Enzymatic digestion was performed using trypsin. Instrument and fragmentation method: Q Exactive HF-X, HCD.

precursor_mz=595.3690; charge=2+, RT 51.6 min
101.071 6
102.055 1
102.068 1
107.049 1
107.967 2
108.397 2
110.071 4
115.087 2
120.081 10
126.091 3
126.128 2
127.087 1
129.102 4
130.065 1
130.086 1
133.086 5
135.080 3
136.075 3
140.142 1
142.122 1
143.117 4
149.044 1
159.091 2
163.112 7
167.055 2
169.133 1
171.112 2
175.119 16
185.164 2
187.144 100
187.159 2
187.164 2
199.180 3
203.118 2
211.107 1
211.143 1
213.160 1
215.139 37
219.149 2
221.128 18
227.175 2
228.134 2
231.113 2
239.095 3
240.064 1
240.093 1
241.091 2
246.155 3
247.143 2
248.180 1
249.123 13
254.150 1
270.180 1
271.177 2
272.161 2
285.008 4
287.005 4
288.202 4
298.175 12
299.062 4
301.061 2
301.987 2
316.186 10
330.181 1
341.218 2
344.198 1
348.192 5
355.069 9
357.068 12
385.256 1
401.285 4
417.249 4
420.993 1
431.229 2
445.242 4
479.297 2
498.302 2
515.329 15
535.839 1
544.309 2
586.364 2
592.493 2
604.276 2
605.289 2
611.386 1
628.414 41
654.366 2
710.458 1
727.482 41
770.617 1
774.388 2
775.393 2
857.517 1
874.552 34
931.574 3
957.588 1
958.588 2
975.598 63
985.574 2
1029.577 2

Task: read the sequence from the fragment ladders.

The neutral mass calculated from the precursor m/z 595.3690 and charge 2+ is 1188.723 Da.

y series (read from the C-terminus; start 19.018, water plus a proton):
y1 175.119: +156.101 = R
y2 288.202: +113.083 = L/I
y3 401.285: +113.083 = L/I
y4 515.329: +114.044 = N
y5 628.414: +113.085 = L/I
y6 727.482: +99.068 = V
y7 874.552: +147.070 = F
y8 975.598: +101.046 = T
From the final y ion to the full peptide (MH+): 214.13 = a gap that fits L/I + T (order open)

Take a proton (1.007) as the start and read the b series from the N-terminus:
b2 215.139: +214.132 = a gap that fits L/I + T (order open)
b3 316.186: +101.047 = T

Together the steps give [gap 214.132]TFVLNLLR, with each open stretch written as its mass. Any L could be I.

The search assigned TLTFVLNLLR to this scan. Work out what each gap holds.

214.132: TL, 214.132 by calculation
Total: 1188.723 Da calculated, 1188.723 Da from the precursor.

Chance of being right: 0.99
Peaks accounted for:
m/z 187.144: a2
m/z 975.598: y8
m/z 727.482: y6
m/z 628.414: y5
m/z 215.139: b2
m/z 874.552: y7
m/z 221.128: int TF-CO
m/z 175.119: y1
m/z 515.329: y4
m/z 249.123: int TF
m/z 298.175: b3-H2O
m/z 120.081: imm F
m/z 316.186: b3
m/z 348.192: int TFV
m/z 288.202: y2
m/z 401.285: y3
m/z 445.242: b4-H2O
m/z 199.180: int LL-CO
m/z 231.113: int TF-H2O
m/z 544.309: b5-H2O
m/z 219.149: int FV-CO
m/z 586.364: prec-H2O++
m/z 228.134: int LN
m/z 341.218: int LNL
m/z 498.302: y4-NH3
m/z 479.297: y8-H2O++
m/z 271.177: y2-NH3
m/z 185.164: int VL-CO
m/z 227.175: int LL
m/z 247.143: int FV
m/z 330.181: int TFV-H2O
m/z 957.588: y8-H2O
m/z 857.517: y7-NH3
m/z 611.386: y5-NH3
m/z 535.839: y9-H2O++
m/z 213.160: int VL
m/z 710.458: y6-NH3